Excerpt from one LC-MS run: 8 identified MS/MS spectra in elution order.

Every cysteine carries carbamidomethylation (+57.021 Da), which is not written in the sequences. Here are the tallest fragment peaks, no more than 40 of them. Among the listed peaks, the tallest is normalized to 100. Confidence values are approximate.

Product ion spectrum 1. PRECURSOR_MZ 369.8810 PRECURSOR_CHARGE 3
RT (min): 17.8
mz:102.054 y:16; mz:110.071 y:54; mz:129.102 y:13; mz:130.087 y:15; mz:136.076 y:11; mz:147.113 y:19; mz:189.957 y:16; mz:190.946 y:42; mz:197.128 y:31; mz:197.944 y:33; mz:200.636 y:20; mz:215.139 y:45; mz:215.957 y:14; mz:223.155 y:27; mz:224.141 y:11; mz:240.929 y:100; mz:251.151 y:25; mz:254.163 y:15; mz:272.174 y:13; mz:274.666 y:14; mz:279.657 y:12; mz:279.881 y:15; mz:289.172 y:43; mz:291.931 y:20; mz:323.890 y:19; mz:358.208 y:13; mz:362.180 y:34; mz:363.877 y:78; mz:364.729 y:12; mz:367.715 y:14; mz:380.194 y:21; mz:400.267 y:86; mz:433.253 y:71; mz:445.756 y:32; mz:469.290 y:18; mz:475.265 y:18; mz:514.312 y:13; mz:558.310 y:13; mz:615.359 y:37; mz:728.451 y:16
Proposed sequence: EIHITNPRK (prob. 0.99)
Mods: none
Molecular formula: C48H82N16O14
Protein: TBC1 domain family member 5 (TBC1D5, Q92609)
Peak annotations: a(1) 102.054; imm(H) 110.071; y(1)-H2O 129.102; y(1)-NH3 130.087; y(1) 147.113; y(3)^2 200.636; a(2) 215.139; int(IH-CO) 223.155; int(IH) 251.151; int(PR) 254.163; y(7)^3 289.172; b(3)-H2O 362.180; precursor-H2O^3 363.877; y(6)^2 364.729; b(3) 380.194; y(3) 400.267; y(7)^2 433.253; b(4)-H2O 475.265; y(4) 514.312; y(5) 615.359; y(6) 728.451

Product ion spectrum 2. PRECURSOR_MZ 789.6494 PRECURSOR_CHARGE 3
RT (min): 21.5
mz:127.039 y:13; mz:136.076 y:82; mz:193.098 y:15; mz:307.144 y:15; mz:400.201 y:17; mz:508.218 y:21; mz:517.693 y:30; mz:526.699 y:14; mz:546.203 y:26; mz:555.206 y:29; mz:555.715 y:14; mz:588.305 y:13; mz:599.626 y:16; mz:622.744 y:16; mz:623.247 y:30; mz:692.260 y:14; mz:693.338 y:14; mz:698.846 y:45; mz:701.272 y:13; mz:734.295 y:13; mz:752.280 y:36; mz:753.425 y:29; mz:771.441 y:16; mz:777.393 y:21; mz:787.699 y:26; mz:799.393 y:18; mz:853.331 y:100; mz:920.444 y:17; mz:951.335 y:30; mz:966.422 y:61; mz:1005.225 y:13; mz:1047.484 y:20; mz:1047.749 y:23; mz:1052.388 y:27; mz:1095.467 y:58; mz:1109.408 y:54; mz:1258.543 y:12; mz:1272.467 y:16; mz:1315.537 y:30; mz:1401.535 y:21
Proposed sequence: CQRDSSCGTGYELTEDNSCK (prob. 0.99)
Mods: only the fixed ones
Molecular formula: C90H143N29O40S3
Protein: Fibulin-1 (FBLN1, P23142)
Peak annotations: imm(Y) 136.076; y(2) 307.144; y(4) 508.218; b(9)-H2O^2 517.693; b(9)^2 526.699; b(10)-H2O^2 546.203; b(10)^2 555.206; y(5) 623.247; b(12)-H2O^2 692.260; b(12)^2 701.272; b(6) 734.295; y(6) 752.280; y(7) 853.331; b(8) 951.335; y(8) 966.422; b(9) 1052.388; y(9) 1095.467; b(10) 1109.408; y(10) 1258.543; b(11) 1272.467; y(11) 1315.537; b(12) 1401.535

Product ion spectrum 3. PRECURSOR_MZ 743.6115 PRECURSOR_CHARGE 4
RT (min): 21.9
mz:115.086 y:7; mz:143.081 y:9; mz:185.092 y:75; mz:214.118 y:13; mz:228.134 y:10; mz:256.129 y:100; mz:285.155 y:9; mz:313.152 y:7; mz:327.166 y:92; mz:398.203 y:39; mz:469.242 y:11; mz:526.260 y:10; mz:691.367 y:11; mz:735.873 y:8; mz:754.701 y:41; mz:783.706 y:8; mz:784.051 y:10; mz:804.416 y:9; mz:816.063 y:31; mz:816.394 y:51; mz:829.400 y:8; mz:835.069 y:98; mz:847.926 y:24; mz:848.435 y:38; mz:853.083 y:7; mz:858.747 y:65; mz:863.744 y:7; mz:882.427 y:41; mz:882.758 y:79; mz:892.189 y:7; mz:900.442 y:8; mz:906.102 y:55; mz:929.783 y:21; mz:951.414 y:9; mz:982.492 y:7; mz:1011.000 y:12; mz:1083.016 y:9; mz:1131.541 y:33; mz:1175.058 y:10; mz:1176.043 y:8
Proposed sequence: (+42.01)-AAAAAAGPSPGSGPGDSPEGPEGEAPERRRK (prob. 0.90)
Mods: acetylation on the N-terminus
Molecular formula: C122H195N41O46
Protein: Vacuolar protein sorting-associated protein 51 homolog (VPS51, Q9UID3)
Peak annotations: int(AA-CO) 115.086; int(AA) 143.081; b(2) 185.092; int(AAA) 214.118; a(3) 228.134; b(3) 256.129; int(AAAA) 285.155; int(AGPS) 313.152; b(4) 327.166; b(5) 398.203; b(6) 469.242; b(7) 526.260; y(12)^2 691.367; y(22)^3 754.701; y(23)^3 783.706; y(14)^2 804.416; y(24)^3 816.063; y(24)^3+i 816.394; y(25)^3 835.069; y(15)^2 847.926; y(26)^3 858.747; y(27)^3 882.427; y(27)^3+i 882.758; y(28)^3 906.102; y(29)^3 929.783; y(18)^2 982.492; y(19)^2 1011.000; y(21)^2 1083.016; y(22)^2 1131.541; y(23)^2 1175.058

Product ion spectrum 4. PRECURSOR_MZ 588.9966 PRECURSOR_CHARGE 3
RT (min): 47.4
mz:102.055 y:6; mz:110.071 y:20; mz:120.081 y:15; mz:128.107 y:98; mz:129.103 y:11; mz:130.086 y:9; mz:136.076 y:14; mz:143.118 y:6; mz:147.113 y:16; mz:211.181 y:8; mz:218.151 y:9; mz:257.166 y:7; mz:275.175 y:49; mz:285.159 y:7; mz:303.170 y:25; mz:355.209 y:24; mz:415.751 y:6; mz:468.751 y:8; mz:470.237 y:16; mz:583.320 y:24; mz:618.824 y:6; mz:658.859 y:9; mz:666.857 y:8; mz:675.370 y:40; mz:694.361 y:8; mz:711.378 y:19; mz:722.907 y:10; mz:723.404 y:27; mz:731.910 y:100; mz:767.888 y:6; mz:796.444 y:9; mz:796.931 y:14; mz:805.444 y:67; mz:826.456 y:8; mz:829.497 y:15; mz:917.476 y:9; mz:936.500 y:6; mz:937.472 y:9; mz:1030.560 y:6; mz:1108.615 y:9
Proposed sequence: (+42.01)-LFIIRGSPQQIDHAK (prob. 0.99)
Mods: acetylation on the N-terminus
Molecular formula: C80H129N23O22
Protein: Far upstream element-binding protein 2 (KHSRP, Q92945)
Peak annotations: imm(H) 110.071; imm(F) 120.081; a(1) 128.107; y(1)-H2O 129.103; y(1)-NH3 130.086; y(1) 147.113; y(2) 218.151; a(2) 275.175; b(2)-H2O 285.159; b(2) 303.170; y(3) 355.209; y(8)^2 468.751; y(4) 470.237; y(5) 583.320; y(11)^2 618.824; y(12)-NH3^2 666.857; y(12)^2 675.370; y(6)-NH3 694.361; y(6) 711.378; y(13)-H2O^2 722.907; y(13)-NH3^2 723.404; y(13)^2 731.910; y(14)-H2O^2 796.444; y(14)-NH3^2 796.931; y(14)^2 805.444; b(7) 829.497; y(8) 936.500

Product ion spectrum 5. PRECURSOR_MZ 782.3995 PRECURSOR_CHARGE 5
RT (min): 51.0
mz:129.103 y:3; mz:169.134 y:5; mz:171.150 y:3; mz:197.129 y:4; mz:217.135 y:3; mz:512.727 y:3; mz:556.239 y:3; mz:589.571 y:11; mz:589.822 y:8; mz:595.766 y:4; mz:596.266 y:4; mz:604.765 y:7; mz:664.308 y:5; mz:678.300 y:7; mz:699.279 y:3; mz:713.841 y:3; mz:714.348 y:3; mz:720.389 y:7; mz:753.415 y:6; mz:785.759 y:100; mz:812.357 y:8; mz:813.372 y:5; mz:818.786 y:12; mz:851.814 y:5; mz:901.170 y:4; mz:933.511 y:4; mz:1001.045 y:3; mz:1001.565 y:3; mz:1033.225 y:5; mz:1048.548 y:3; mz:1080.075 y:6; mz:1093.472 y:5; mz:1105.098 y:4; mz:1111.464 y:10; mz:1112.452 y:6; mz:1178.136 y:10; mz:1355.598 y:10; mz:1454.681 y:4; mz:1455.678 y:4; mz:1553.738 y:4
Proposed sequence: (+42.01)-FNEEHIPDSPFVVPVASPSGDARRLTVSSLQESGLK (prob. 0.90)
Mods: acetylation on the N-terminus
Molecular formula: C172H271N47O57
Protein: Filamin-A (FLNA, P21333)
Peak annotations: y(1)-H2O 129.103; int(VP-CO) 169.134; int(VP) 197.129; b(8)^2 512.727; b(9)^2 556.239; b(10)-H2O^2 595.766; b(10)-H2O^2+i 596.266; b(10)^2 604.765; b(11)^2 678.300; b(5) 699.279; y(21)^3 720.389; y(22)^3 753.415; y(23)^3 785.759; b(6) 812.357; y(24)^3 818.786; y(25)^3 851.814; y(19)^2 1001.045; y(21)^2 1080.075; b(9)-H2O 1093.472; b(9) 1111.464; y(23)^2 1178.136; b(11) 1355.598; b(12) 1454.681; b(12)+i 1455.678; b(13) 1553.738

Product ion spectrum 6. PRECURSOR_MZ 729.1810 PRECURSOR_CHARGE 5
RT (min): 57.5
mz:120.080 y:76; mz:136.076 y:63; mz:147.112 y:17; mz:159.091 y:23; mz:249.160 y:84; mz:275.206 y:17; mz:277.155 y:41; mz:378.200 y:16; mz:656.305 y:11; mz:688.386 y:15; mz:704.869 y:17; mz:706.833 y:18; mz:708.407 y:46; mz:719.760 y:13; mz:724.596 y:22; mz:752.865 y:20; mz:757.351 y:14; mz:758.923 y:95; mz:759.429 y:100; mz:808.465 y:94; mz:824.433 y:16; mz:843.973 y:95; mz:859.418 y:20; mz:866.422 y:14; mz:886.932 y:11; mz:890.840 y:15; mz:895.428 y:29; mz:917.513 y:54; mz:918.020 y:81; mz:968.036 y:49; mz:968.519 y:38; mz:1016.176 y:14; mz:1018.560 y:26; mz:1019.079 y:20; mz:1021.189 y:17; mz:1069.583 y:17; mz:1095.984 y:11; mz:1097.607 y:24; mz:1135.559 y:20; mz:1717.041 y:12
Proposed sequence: YLTWASRQEPSQGTTTFAVTSILRVAAEDWKK isolated at M+1 (prob. 0.90)
Mods: none
Molecular formula: C164H254N44O50
Protein: Immunoglobulin heavy constant alpha 1 (IGHA1, P01876)
Peak annotations: imm(F) 120.080; imm(Y) 136.076; y(1) 147.112; imm(W) 159.091; a(2) 249.160; y(2) 275.206; b(2) 277.155; b(3) 378.200; y(12)^2 708.407; b(13)^2 752.865; y(13)^2 758.923; y(13)^2+i 759.429; y(14)^2 808.465; y(15)^2 843.973; b(16)-H2O^2 895.428; y(16)^2 917.513; y(16)^2+i 918.020; y(17)^2 968.036; y(18)^2 1018.560; y(20)^2 1097.607; b(9) 1135.559

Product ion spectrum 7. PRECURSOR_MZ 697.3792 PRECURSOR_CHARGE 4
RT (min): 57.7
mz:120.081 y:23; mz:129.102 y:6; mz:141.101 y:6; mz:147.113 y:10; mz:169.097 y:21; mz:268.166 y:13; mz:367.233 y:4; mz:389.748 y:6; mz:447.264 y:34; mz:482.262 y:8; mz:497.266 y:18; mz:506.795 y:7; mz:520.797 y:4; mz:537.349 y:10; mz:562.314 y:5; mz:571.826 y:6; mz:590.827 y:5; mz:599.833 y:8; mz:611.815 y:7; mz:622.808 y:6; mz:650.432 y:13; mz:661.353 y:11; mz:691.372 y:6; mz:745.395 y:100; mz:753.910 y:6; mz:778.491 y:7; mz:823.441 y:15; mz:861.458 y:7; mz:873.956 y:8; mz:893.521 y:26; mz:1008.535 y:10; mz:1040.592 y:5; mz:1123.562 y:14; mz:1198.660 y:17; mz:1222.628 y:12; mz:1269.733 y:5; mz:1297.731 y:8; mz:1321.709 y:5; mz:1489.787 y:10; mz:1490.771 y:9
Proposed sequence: PARVILQDFTGVPAVVDFAAMRDAVK (prob. 0.99)
Mods: none
Molecular formula: C126H204N34O35S
Protein: Cytoplasmic aconitate hydratase (ACO1, P21399)
Peak annotations: imm(F) 120.081; y(1)-H2O 129.102; a(2) 141.101; y(1) 147.113; b(2) 169.097; int(VPA) 268.166; int(VPAV) 367.233; b(7)^2 389.748; b(8)^2 447.264; int(PAVVD) 482.262; y(14)^3 497.266; b(9)^2 520.797; b(5) 537.349; b(10)-H2O^2 562.314; b(11)-H2O^2 590.827; b(11)^2 599.833; y(11)^2 611.815; b(6) 650.432; y(12)^2 661.353; y(14)^2 745.395; b(7) 778.491; y(16)^2 823.441; y(8) 861.458; y(17)^2 873.956; b(8) 893.521; y(9) 1008.535; b(9) 1040.592; y(10) 1123.562; b(11) 1198.660; y(11) 1222.628; a(12) 1269.733; b(12) 1297.731; y(12) 1321.709; y(14) 1489.787

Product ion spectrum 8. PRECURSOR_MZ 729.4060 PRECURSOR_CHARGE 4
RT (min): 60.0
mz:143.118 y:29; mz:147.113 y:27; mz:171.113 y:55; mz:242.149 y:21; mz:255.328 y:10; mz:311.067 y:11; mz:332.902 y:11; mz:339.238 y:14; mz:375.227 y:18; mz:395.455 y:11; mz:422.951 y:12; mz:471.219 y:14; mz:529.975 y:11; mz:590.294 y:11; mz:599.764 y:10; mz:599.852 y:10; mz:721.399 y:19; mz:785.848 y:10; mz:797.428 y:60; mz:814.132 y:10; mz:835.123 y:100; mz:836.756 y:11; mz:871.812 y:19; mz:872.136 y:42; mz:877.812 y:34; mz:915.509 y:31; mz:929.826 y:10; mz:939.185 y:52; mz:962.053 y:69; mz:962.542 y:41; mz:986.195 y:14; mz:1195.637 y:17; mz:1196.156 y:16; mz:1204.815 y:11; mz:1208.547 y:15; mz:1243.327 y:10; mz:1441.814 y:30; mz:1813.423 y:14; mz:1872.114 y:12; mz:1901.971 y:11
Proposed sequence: VAIQLNDTHPALSIPELMRILVDVEK (prob. 0.90)
Mods: none
Molecular formula: C130H220N34O39S
Protein: Glycogen phosphorylase, brain form (PYGB, P11216)
Peak annotations: a(2) 143.118; y(1) 147.113; b(2) 171.113; int(IQ) 242.149; y(3) 375.227; int(QLND) 471.219; y(10)-NH3^2 599.852; y(12)^2 721.399; y(21)^3 797.428; y(22)^3 835.123; y(23)^3 877.812; y(24)^3 915.509; y(25)^3 939.185; y(17)^2 962.053; y(21)^2 1195.637; y(12) 1441.814

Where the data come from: Taxonomy: Homo sapiens. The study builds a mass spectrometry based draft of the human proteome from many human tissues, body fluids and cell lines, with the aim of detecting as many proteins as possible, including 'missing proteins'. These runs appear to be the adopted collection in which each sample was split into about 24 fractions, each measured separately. Digestion of the proteins employed trypsin. The fragmentation method was HCD.